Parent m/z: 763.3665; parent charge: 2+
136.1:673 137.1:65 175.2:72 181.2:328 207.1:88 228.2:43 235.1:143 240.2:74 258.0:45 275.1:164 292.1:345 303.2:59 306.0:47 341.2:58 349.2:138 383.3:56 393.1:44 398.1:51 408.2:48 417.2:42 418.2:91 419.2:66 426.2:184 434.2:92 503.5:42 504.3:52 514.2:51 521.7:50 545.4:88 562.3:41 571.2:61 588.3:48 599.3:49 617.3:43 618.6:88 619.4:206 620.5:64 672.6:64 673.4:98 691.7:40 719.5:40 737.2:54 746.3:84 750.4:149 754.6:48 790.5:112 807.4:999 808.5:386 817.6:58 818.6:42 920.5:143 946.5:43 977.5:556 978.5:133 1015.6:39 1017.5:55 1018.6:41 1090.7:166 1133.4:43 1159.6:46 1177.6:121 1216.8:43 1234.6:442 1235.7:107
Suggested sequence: YQGSLGIGMGQMQR (high)
Formula: C63H104N20O20S2
Error: +0.5 ppm
Matched intensity: 60%
Bonds covered: 12 of 13
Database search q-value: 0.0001
Precursor neutral mass: 1524.718 Da
Residues whose order the peaks leave open: Y1-Q2
Annotated peaks: 807.4: y7; 977.5: y9; 1234.6: y12; 808.5: y7 M+1; 292.1: b2; 619.4: y5; 1090.7: y10; 275.1: b2-NH3; 750.4: y6; 920.5: y8; 349.2: b3; 978.5: y9 M+1; 1177.6: y11; 1235.7: y12 M+1; 434.2: y3; 418.2: b4-H2O; 175.2: y1; 620.5: y5 M+1; 303.2: y2; 588.3: b6-H2O; 754.6: precursor-H2O^2; 408.2: a4; 1159.6: y11-H2O; 1216.8: y12-H2O; 946.5: b10-H2O; 417.2: y3-NH3; 562.3: y4; 719.5: b7

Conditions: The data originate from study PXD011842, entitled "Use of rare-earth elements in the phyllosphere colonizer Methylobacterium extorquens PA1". Taxonomy: Methylorubrum extorquens PA1. Sample details: strain: PA1; material: bacterial cells. Enzyme used for proteolysis: trypsin. Instrument: Orbitrap Fusion (fragmentation by HCD). Fragments were measured at unit resolution, so match them within 0.5 m/z.